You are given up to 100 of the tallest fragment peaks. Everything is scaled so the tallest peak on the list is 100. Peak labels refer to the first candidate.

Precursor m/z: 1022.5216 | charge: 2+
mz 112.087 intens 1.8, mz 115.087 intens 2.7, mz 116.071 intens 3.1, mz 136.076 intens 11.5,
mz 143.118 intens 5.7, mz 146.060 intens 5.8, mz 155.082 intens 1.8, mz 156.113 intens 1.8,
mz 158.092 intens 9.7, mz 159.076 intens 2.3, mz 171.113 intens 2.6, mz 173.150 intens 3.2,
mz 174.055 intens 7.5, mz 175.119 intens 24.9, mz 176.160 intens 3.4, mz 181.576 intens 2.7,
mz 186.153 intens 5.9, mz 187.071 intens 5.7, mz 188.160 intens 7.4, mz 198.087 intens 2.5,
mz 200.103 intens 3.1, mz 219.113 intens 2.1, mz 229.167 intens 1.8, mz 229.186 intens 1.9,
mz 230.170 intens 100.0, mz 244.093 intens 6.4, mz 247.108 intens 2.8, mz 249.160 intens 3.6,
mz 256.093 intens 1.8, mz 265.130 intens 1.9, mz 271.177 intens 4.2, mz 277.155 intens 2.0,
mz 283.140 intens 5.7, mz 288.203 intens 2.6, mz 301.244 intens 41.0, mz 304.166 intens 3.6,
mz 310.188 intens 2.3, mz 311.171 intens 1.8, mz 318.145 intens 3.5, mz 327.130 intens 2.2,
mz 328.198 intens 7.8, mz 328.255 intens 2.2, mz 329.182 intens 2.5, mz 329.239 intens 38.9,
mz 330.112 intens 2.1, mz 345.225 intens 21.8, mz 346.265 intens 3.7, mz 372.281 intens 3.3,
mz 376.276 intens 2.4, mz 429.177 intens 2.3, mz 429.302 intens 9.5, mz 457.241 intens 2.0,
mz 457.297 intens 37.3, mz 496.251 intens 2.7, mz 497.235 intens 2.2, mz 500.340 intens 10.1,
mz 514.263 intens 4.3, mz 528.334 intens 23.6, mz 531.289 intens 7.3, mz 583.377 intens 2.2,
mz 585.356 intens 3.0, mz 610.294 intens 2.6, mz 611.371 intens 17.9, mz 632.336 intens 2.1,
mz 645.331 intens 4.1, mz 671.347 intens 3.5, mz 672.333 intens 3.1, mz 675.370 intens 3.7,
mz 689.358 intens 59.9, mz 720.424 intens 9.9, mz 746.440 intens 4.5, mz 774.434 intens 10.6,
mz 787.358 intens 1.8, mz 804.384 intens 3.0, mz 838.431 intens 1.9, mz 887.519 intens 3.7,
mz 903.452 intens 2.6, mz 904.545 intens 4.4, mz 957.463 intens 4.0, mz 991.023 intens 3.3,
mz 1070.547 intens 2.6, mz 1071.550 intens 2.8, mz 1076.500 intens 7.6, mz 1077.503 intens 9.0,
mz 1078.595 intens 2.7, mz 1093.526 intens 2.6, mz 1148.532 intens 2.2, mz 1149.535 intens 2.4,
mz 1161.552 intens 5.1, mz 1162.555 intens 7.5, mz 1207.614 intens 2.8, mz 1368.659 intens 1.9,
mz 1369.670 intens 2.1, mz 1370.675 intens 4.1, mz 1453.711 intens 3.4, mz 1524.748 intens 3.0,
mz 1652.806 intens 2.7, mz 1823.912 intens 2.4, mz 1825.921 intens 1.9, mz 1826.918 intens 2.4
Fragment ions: imm(R-NH3) 112.087, imm(Y) 136.076, GL-CO internal 143.118, y1-NH3 158.092, GT internal 159.076, GL internal 171.113, y1 175.119, GE internal 187.071, QA internal 200.103, intact tag 230.170, GEG internal 244.093, YI-CO internal 249.160, y2-NH3 271.177, YI internal 277.155, y2 288.203, a1 301.244, IW(kyn) internal 304.166, y3-NH3 328.198, b1 329.239, y3 345.225, a2 429.302, y4-NH3 457.241, b2 457.297, a3 500.340, y5-NH3 514.263, b3 528.334, y5 531.289, b4-CH4SO 611.371, y6 632.336, y7-H2O 671.347, y7-NH3 672.333, b4 675.370, y7 689.358, b5-CH4SO 774.434, y8-NH3 787.358, y8 804.384, b5 838.431, b6-CH4SO 887.519, y9 903.452, y10-NH3 1076.500, y10-NH3 13C 1077.503, y10 1093.526, y12 1369.670
Best candidate: (tmt)-VQAM(ox)YIW(kyn)VDGTGEGLR
Posterior probability: 90%
Elemental formula: C87[13C]4H143N22[15N]O28S | Calculated mass: 2043.0298 Da | Error: -0.6 ppm | Bonds covered: 14 of 15 | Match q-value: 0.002 | Organism: Mus musculus | Residues whose order the peaks leave open: G12-E13

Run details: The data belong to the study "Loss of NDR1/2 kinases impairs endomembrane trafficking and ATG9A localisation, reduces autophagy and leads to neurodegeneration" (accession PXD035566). Sample species: Mus musculus. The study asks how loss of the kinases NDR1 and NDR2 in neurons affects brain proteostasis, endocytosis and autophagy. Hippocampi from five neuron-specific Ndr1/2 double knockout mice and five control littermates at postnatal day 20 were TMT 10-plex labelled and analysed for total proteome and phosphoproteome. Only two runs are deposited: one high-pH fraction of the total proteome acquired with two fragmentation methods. Sample details: strain: C57BL/6J background; material: hippocampus; time: postnatal day 20; extract: total proteome (phospho-enrichment flow-through), high-pH reversed-phase fraction; tmt mix: 5 control and 5 Ndr1/2 double knockout hippocampi; fraction: high-pH fraction 4. Enzymatic digestion was performed using trypsin. How were the spectra acquired? On Orbitrap Eclipse, using HCD.